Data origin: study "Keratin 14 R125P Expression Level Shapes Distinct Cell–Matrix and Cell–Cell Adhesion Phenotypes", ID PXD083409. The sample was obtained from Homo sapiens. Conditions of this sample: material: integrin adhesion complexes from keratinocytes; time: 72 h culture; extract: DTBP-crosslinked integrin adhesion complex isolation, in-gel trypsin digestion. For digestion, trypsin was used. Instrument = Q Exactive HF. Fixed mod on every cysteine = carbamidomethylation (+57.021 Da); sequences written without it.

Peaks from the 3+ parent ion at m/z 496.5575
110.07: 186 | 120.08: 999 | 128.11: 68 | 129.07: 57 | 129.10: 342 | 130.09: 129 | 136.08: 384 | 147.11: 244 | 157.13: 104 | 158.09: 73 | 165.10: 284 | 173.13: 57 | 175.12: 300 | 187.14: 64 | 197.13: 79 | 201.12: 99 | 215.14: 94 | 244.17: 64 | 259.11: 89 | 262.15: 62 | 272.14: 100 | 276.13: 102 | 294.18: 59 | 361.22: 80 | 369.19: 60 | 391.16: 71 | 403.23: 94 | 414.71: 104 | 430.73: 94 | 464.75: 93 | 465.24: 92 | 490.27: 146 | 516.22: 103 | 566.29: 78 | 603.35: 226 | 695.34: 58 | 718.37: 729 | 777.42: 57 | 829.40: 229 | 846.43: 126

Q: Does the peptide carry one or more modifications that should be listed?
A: Yes. Modification entry: oxidation on M4.

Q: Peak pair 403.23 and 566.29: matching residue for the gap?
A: Spacing 163.06 -> tyrosine (Y), residue mass 163.06.

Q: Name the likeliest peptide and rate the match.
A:
1) RDPM[+15.9949]YNEYLDR (confidence 99%)

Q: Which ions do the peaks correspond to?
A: 136.08 [Y immonium], 158.09 [y1-NH3], 175.12 [y1], 272.14 [b2], 369.19 [b3], 403.23 [y3], 516.22 [b4], 566.29 [y4], 695.34 [y5]

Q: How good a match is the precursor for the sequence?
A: From the calculated m/z, 496.5576, an error of -0.3 ppm follows.

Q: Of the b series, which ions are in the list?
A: b2, b3 and b4.